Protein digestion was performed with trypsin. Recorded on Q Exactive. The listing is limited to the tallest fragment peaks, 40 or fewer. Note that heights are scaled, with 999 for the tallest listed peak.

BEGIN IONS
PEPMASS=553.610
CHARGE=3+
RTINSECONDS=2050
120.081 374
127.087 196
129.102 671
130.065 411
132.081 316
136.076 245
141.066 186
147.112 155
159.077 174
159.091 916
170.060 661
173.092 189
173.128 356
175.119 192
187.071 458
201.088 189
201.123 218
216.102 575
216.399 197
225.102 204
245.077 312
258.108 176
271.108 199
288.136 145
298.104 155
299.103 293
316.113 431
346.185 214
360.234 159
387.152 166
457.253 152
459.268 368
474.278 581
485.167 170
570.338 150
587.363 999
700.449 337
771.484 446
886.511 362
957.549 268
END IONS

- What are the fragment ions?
  129.10 = y1-H2O, 147.11 = y1, 159.09 = Imm-W, 258.11 = internal AAD, 288.14 = a2, 298.10 = internal EAD-H2O, 316.11 = internal EAD, 360.23 = y3, 387.15 = internal ADEA, 457.25 = y4-NH3, 474.28 = y4, 570.34 = y5-NH3, 587.36 = y5, 700.45 = y6, 771.48 = y7, 886.51 = y8, 957.55 = y9

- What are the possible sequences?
  1) WEADEAADAIINGRK - 99%

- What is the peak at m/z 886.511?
  It is y8 at m/z 886.511: the last 8 residues (DAIINGRK), charge 1+.